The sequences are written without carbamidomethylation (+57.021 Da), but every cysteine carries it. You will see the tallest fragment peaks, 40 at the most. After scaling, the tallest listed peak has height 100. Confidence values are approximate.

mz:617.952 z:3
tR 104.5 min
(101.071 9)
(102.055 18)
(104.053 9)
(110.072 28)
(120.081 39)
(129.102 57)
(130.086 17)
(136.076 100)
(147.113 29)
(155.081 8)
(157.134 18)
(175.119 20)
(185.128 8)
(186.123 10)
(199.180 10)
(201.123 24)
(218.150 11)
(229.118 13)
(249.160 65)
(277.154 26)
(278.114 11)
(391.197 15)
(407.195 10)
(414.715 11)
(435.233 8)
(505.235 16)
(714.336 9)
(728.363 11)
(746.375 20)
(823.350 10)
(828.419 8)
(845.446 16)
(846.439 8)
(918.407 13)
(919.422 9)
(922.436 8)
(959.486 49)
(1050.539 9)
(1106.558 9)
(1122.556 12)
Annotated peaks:
ion	m/z
Y immonium	136.076
y1	175.119
E immonium	102.055
y7	823.350
b2	155.081
y3	435.233
Rank 1: GPEPESVIGYSGEDYPR
Probability: 90%
Modifications: none
Monoisotopic mass: 1850.8323 Da
Share of listed intensity explained: 21%
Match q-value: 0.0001
Protein match: Neurofascin (NFASC, O94856)
Location: 810-826
Protein's organism: Homo sapiens

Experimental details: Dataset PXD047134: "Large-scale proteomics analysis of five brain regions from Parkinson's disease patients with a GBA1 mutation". The sample derives from Homo sapiens. The sample: material: brain tissue; clinical group: idiopathic Parkinson's disease. Digested with trypsin. Setup: Q Exactive HF, HCD.